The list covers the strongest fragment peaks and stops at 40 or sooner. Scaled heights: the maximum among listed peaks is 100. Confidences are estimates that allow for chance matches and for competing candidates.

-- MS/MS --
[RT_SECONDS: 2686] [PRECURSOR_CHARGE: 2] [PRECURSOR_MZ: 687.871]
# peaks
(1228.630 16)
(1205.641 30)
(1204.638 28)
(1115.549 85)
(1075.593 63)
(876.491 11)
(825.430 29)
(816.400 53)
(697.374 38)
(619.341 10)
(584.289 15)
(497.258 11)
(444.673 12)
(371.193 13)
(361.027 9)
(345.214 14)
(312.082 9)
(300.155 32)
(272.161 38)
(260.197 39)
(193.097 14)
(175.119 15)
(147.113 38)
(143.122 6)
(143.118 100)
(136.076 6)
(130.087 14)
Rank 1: [+57.0215]-LEAQTRPFDLK (confidence 0.85)
Theoretical neutral mass: 1373.7303 Da | Cleavages seen: 7 of 10 | Measured neutral mass: 1373.727 Da | Order not fixed by the main ion series: T5-R6, P7-D9
Fragment annotation:
147.113: y1
260.197: y2
619.341: y5
876.491: y7
1075.593: y9
1204.638: y10
300.155: b2
371.193: b3
1115.549: b9
1228.630: b10
130.087: y1-NH3
143.118: a1
272.161: a2
1205.641: y10 isotope

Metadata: Sample from Mus musculus. Sample details: material: soleus muscle fiber sarcoplasm, laser-microdissected; extract: tryptic digest. The protease used was trypsin. Tandem mass spectra were obtained on Q Exactive.